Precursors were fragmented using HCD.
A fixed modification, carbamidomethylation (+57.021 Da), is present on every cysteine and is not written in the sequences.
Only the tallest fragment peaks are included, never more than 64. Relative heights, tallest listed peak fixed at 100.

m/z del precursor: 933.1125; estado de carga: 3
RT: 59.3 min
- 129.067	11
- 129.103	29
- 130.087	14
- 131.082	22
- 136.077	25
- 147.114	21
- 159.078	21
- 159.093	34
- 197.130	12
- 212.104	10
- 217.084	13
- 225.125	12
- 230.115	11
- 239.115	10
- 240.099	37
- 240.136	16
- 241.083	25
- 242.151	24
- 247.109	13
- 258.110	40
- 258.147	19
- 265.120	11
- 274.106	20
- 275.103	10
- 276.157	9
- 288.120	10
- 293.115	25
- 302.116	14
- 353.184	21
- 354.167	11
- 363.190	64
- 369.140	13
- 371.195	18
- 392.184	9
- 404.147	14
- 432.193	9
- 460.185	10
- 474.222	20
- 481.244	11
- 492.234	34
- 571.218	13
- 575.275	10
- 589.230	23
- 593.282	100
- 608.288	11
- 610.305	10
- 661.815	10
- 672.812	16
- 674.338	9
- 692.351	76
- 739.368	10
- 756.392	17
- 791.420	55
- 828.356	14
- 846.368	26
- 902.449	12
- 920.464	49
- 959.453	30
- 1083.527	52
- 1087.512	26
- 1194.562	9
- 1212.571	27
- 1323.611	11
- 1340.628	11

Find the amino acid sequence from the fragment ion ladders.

The precursor at m/z 933.1125 with charge 3+ has a neutral mass of 2796.316 Da.

y ladder as read from the C-terminus, with water plus a proton (19.018) as the base:
y1 147.114: +128.096 = K
y2 276.157: +129.043 = E
y3 363.190: +87.033 = S
y4 492.234: +129.044 = E
y5 593.282: +101.048 = T
y6 692.351: +99.069 = V
y7 791.420: +99.069 = V
y8 920.464: +129.044 = E
y9 1083.527: +163.063 = Y
y10 1212.571: +129.044 = E
y11 1340.628: +128.057 = Q
Step from the last y ion to MH+: 1456.69 = unidentified residues

b ions in order from the N-terminus, measured from a proton (1.007):
b2 159.078: +158.071 = a gap that may be A + S, or G + T (this step gives no order)
b3 274.106: +115.028 = D
b4 460.185: +186.079 = W
b5 589.230: +129.045 = E
b7 846.368: +257.138 = a gap that may be E + K, or R + T (this step gives no order)
b8 959.453: +113.085 = L/I
b9 1087.512: +128.059 = Q

Across the two ladders, b 1087.512 to the complement of y 1340.628: 370.19 = unidentified residues

These singly charged ions give only part of the sequence: <158.071>DWE<257.138>LQ<370.19>QEYEVVTESEK. L stands for leucine or isoleucine, which have the same mass.

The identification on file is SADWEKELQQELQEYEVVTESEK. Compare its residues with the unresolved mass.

SA accounts for the 158.071 gap (calc. 158.069).
KE accounts for the 257.138 gap (calc. 257.138).
QEL accounts for the 370.19 gap (calc. 370.185).
The peptide's calculated mass is 2796.298 Da.

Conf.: near certain, 99%
Ions assigned: y1 = 147.11, y2 = 276.16, y3 = 363.19, y4 = 492.23, y5 = 593.28, y6 = 692.35, y7 = 791.42, y8 = 920.46, y9 = 1083.53, y10 = 1212.57, y11 = 1340.63, b2 = 159.08, b3 = 274.11, b4 = 460.19, b5 = 589.23, b7 = 846.37, b8 = 959.45, b9 = 1087.51, b10++ = 608.29, b11++ = 672.81, y1-H2O = 129.10, y1-NH3 = 130.09, y2-H2O = 258.15, y4-H2O = 474.22, y5-H2O = 575.28, y6-H2O = 674.34, y8-H2O = 902.45, y10-H2O = 1194.56, y11-NH3 = 1323.61, y11-H2O++ = 661.82, b5-H2O = 571.22, b7-H2O = 828.36, a2 = 131.08, a4 = 432.19, int(ES) = 217.08, int(QE-CO) = 230.12, int(QE-H2O) = 240.10, int(LQ) = 242.15, int(QE) = 258.11, int(EY-CO) = 265.12, int(EY-H2O) = 275.10, int(EY) = 293.12, int(DW) = 302.12, int(ELQ-H2O) = 353.18, int(ELQ) = 371.20, int(YEV) = 392.18, Imm-Y = 136.08, Imm-W = 159.09